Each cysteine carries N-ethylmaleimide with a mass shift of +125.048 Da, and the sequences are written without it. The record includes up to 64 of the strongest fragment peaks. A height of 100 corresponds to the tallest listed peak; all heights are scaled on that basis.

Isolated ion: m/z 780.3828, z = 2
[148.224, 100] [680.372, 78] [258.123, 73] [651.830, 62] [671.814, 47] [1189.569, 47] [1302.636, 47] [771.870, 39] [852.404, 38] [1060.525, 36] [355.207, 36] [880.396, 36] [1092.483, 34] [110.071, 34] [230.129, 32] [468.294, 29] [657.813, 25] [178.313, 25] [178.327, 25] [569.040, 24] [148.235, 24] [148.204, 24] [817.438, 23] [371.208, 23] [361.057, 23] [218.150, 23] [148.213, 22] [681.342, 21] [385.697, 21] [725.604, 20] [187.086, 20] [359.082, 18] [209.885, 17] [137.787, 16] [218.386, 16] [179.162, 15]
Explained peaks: [(218.150, "y2"), (355.207, "y3"), (468.294, "y4"), (680.372, "y6"), (817.438, "y7"), (1060.525, "y9"), (1189.569, "y10"), (1302.636, "y11"), (651.830, "y11^2"), (258.123, "b2"), (371.208, "b3"), (880.396, "b7"), (1092.483, "b9"), (671.814, "b11^2"), (230.129, "a2"), (852.404, "a7"), (771.870, "prec-NH3^2"), (110.071, "Imm-H")]
Candidate sequences:
* AWLEENHPDLHAK 99%
Elemental formula: C70H102N20O21; Calculated monoisotopic mass: 1558.7528 Da; Error: -1.1 ppm; Bond coverage: 8 of 12; Neutral mass: 1558.751 Da

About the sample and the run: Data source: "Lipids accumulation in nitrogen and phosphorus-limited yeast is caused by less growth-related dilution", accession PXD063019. The study covers Yarrowia lipolytica and Rhodotorula toruloides. Conditions of this sample: strain: IFO0880; material: cells; method: label-free data-dependent acquisition, Orbitrap Fusion Lumos. Protein digestion was performed with trypsin. Tandem mass spectra were obtained by HCD.